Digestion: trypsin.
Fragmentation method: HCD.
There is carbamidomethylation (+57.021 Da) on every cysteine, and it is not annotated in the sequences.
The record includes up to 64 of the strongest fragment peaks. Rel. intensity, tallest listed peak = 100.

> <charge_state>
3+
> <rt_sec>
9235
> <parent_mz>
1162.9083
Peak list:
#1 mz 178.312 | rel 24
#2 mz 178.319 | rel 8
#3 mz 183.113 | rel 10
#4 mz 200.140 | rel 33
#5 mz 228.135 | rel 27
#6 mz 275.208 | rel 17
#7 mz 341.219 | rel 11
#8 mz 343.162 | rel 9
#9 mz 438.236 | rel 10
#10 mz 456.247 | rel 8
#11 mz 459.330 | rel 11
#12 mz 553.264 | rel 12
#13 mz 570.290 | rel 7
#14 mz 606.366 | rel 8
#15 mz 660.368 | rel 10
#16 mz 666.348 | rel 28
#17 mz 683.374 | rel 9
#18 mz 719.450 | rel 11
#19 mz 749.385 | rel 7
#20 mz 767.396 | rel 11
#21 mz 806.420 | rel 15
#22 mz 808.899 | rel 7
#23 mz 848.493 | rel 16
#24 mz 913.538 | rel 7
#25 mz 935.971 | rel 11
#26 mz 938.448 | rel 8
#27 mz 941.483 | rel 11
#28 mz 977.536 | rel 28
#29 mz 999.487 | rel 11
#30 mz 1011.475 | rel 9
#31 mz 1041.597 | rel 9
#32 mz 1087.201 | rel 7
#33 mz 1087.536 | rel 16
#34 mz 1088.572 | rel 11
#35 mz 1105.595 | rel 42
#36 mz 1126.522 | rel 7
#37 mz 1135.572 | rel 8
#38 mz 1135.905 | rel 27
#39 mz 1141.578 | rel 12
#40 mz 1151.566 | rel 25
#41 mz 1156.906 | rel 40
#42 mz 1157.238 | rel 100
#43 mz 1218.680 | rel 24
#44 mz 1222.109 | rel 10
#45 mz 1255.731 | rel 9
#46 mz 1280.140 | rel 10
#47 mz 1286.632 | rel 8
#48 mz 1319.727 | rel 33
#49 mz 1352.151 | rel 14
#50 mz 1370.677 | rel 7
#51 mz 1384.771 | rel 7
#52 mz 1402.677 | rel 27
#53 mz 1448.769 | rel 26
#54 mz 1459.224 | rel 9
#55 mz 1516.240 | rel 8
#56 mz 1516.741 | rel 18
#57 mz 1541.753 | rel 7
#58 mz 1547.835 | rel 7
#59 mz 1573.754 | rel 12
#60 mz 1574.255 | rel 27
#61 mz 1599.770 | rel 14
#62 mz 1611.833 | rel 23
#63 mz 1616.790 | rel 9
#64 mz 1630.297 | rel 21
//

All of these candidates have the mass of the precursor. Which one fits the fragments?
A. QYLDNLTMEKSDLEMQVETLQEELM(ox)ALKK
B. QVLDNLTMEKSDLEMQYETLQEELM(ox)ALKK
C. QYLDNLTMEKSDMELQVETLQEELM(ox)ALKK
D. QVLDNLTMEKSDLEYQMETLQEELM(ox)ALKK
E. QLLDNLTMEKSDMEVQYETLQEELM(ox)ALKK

B, which is QVLDNLTMEKSDLEMQYETLQEELM(ox)ALKK. Count of matched b and y ions: 14 for A, 30 for B, 14 for C, 27 for D and 14 for E.

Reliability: high
Fragment annotation: y2 at 275.21, y4 at 459.33, y5 at 606.37, y6 at 719.45, y7 at 848.49, y8 at 977.54, y9 at 1105.60, y10 at 1218.68, y11 at 1319.73, y11²⁺ at 660.37, y12 at 1448.77, y13 at 1611.83, y13²⁺ at 806.42, y15²⁺ at 935.97, y20²⁺ at 1222.11, y21²⁺ at 1286.63, y22²⁺ at 1352.15, y23²⁺ at 1402.68, y24²⁺ at 1459.22, y25²⁺ at 1516.24, y26²⁺ at 1573.75, y27²⁺ at 1630.30, y27³⁺ at 1087.20, b2 at 228.14, b3 at 341.22, b4 at 456.25, b5 at 570.29, b6 at 683.37, b14 at 1616.79, b14²⁺ at 808.90, b16²⁺ at 938.45, y8-CH4SO at 913.54, y9-CH4SO at 1041.60, y9-NH3 at 1088.57, y11-CH4SO at 1255.73, y12-CH4SO at 1384.77, y13-CH4SO at 1547.84, y23-CH4SO²⁺ at 1370.68, y26-CH4SO²⁺ at 1541.75, b4-H2O at 438.24, b5-NH3 at 553.26, b6-NH3 at 666.35, b7-NH3 at 767.40, b14-NH3 at 1599.77, b17-NH3²⁺ at 1011.48, b19-NH3²⁺ at 1126.52, a2 at 200.14, prec-CH4SO³⁺ at 1141.58, prec-H2O³⁺ at 1156.91, prec-NH3³⁺ at 1157.24, int LDN at 343.16, y27³⁺ isotope at 1087.54, y25²⁺ isotope at 1516.74, y26²⁺ isotope at 1574.26